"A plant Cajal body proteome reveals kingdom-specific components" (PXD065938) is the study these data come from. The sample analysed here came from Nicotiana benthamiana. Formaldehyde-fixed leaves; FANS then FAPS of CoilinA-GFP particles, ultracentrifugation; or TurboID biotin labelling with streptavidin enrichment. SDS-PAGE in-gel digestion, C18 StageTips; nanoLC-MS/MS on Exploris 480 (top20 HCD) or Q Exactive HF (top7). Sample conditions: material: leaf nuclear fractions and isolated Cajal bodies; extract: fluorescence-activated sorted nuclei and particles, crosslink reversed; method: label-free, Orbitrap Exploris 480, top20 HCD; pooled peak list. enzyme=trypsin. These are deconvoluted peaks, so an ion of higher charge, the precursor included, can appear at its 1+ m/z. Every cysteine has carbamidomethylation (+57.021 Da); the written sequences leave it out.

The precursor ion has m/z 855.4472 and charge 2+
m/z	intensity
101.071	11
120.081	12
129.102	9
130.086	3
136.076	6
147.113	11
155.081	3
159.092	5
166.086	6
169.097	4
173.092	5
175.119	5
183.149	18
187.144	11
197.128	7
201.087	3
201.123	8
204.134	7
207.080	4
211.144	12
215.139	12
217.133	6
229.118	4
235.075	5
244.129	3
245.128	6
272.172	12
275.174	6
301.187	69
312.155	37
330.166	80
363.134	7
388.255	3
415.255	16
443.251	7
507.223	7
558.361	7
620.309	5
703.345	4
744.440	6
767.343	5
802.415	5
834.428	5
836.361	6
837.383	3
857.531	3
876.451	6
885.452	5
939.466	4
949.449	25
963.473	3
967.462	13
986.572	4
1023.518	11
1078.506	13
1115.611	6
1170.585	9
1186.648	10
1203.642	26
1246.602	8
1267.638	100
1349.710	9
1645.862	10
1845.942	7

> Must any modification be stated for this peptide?
Yes, record oxidation on M10.

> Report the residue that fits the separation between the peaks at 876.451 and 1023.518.
A residue mass of 147.068, that of phenylalanine (F), matches the observed gap of 147.067.

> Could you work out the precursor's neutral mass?
1708.880 Da, from (m/z − 1.00728) × 2.

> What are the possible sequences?
LTDLPFFDLM(ox)SIPGK (confidence 99%)

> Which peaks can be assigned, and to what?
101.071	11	?
120.081	12	F immonium
129.102	9	y1-H2O
130.086	3	y1-NH3
136.076	6	?
147.113	11	y1
155.081	3	internal PG
159.092	5	?
166.086	6	?
169.097	4	?
173.092	5	?
175.119	5	?
183.149	18	internal LP-CO
187.144	11	a2
197.128	7	b2-H2O
201.087	3	?
201.123	8	internal SI
204.134	7	y2
207.080	4	internal M(ox)S-CO
211.144	12	internal LP
215.139	12	b2
217.133	6	internal PF-CO
229.118	4	internal DL
235.075	5	internal M(ox)S
244.129	3	?
245.128	6	internal PF
272.172	12	?
275.174	6	?
301.187	69	y3
312.155	37	b3-H2O
330.166	80	b3
363.134	7	?
388.255	3	?
415.255	16	a4
443.251	7	b4
507.223	7	internal PFFD
558.361	7	?
620.309	5	internal PFFDL
703.345	4	?
744.440	6	?
767.343	5	internal PFFDLM(ox)
802.415	5	?
834.428	5	?
836.361	6	?
837.383	3	?
857.531	3	?
876.451	6	y8
885.452	5	?
939.466	4	?
949.449	25	?
963.473	3	?
967.462	13	?
986.572	4	?
1023.518	11	y9
1078.506	13	?
1115.611	6	?
1170.585	9	y10
1186.648	10	?
1203.642	26	y11-CH4SO
1246.602	8	?
1267.638	100	y11
1349.710	9	?
1645.862	10	?
1845.942	7	?

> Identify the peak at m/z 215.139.
Identity of m/z 215.139: b2 - the first 2 residues (LT), charge 1+.

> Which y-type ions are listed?
y1, y2, y3, y8, y9, y10 and y11.

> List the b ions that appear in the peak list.
b2, b3 and b4.